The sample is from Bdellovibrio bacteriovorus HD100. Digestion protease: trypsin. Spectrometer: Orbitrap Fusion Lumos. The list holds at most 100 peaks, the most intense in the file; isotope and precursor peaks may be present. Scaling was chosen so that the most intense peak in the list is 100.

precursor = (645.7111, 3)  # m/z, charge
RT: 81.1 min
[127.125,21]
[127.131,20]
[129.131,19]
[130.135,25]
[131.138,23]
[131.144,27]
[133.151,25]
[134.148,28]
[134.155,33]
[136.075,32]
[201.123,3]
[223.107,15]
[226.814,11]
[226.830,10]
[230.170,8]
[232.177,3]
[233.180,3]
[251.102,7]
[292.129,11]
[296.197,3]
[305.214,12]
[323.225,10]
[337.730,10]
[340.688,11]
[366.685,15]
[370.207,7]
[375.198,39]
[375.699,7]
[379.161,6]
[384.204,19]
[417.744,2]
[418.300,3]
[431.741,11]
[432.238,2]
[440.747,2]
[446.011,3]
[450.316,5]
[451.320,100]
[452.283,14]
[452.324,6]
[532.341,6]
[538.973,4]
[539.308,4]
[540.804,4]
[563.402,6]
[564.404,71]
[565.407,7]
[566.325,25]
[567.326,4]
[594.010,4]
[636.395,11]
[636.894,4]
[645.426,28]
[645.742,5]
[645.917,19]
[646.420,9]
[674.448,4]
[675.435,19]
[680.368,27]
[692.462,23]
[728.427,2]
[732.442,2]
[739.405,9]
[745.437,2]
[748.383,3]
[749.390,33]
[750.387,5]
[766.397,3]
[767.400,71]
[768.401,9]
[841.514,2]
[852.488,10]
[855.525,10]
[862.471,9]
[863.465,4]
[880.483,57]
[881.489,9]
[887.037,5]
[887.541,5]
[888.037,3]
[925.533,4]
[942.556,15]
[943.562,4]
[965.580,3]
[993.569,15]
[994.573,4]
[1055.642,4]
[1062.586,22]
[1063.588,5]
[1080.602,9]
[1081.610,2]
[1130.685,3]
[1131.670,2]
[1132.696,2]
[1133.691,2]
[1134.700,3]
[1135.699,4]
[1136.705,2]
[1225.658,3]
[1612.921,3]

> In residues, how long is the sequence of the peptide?
11 residues long.

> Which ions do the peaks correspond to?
{"127.125": "tag reporter", "127.131": "tag reporter", "129.131": "tag reporter", "130.135": "tag reporter", "131.138": "tag reporter", "131.144": "tag reporter", "133.151": "tag reporter", "134.148": "tag reporter", "134.155": "tag reporter", "136.075": "immonium Y", "201.123": "int(SL)", "223.107": "int(SY-CO)", "251.102": "int(SY)", "292.129": "int(YQ)", "305.214": "whole tag", "379.161": "int(SYQ)", "451.320": "y1", "452.283": "b1", "452.324": "y1 M+1", "564.404": "y2", "565.407": "y2 M+1", "566.325": "b2", "567.326": "b2 M+1", "674.448": "y3-H2O", "675.435": "y3-NH3", "680.368": "b3", "692.462": "y3", "739.405": "a4", "749.390": "b4-H2O", "750.387": "b4-H2O M+1", "767.400": "b4", "768.401": "b4 M+1", "852.488": "a5", "855.525": "y4", "862.471": "b5-H2O", "880.483": "b5", "881.489": "b5 M+1", "925.533": "y5-NH3", "942.556": "y5", "943.562": "y5 M+1", "993.569": "b6", "994.573": "b6 M+1", "1055.642": "y6", "1062.586": "b7-H2O", "1063.588": "b7-H2O M+1", "1080.602": "b7", "1081.610": "b7 M+1", "1225.658": "b8-H2O"}

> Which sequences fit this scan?
(tmtpro)-FNNSLLSYQLK(tmtpro)
ID confidence: 0.99

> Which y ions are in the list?
y1, y2, y3, y4, y5 and y6.